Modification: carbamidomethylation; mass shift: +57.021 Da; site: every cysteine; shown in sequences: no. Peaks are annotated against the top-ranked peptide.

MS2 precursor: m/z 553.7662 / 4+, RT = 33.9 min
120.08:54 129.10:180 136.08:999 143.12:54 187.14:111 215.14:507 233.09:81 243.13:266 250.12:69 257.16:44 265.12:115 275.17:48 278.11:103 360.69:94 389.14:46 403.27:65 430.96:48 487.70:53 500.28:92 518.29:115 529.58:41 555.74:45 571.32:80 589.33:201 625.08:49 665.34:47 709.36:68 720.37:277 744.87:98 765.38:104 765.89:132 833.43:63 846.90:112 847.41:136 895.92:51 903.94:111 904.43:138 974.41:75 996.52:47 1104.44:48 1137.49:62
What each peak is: y2 = 275.17 | y3 = 403.27 | y4 = 518.29 | y5 = 589.33 | y6 = 720.37 | y6^2 = 360.69 | y8 = 996.52 | y13^2 = 765.38 | y14^2 = 846.90 | y15^2 = 903.94 | b2 = 243.13 | y1-H2O = 129.10 | y2-H2O = 257.16 | y4-H2O = 500.28 | y5-H2O = 571.32 | y11-NH3^2 = 665.34 | a2 = 215.14 | int YN-CO = 250.12 | int YN = 278.11 | Y immonium = 136.08 | y14^2+i = 847.41
Top hit: LEYNYNS(-h2o)HNVYIMADKQK 0.80; something else 0.20

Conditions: Biological source: Homo sapiens. Digest: trypsin. Spectra were recorded on Orbitrap Exploris 480 using HCD fragmentation.